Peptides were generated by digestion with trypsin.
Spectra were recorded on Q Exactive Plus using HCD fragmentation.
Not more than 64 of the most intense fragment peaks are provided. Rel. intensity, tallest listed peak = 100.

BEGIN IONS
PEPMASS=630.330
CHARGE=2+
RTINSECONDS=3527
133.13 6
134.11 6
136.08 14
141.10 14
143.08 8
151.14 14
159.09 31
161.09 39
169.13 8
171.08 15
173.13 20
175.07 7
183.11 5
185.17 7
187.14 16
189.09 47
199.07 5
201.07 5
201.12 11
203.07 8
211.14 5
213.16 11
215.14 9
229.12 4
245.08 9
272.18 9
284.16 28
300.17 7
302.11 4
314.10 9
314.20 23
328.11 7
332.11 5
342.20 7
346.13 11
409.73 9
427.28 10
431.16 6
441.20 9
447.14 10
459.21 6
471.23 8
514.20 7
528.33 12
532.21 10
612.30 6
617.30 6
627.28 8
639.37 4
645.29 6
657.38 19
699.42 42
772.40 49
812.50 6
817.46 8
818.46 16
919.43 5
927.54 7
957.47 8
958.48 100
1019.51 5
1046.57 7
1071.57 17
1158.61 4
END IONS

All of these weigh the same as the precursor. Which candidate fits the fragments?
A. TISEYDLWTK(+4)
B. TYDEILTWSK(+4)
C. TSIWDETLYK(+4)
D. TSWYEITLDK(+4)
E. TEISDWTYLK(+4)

It is C, TSIWDETLYK(+4). Count of matched b and y ions: 4 for A, 2 for B, 10 for C, 4 for D and 4 for E.

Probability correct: 0.99
Matched peaks: {"133.13": "y(1)-H2O", "134.11": "y(1)-NH3", "136.08": "Y immonium", "151.14": "y(1)", "159.09": "W immonium", "161.09": "a(2)", "171.08": "b(2)-H2O", "173.13": "int SI-CO", "183.11": "int SI-H2O", "187.14": "int TL-CO", "189.09": "b(2)", "201.12": "int SI", "215.14": "int TL", "245.08": "int DE", "272.18": "int IW-CO", "284.16": "b(3)-H2O", "300.17": "int IW", "302.11": "int WD", "314.20": "y(2)", "328.11": "int DET-H2O", "346.13": "int DET", "427.28": "y(3)", "431.16": "int WDE", "459.21": "int DETL", "471.23": "y(7)-NH3++", "528.33": "y(4)", "532.21": "int WDET", "639.37": "y(5)-H2O", "657.38": "y(5)", "772.40": "y(6)", "958.48": "y(7)", "1071.57": "y(8)", "1158.61": "y(9)"}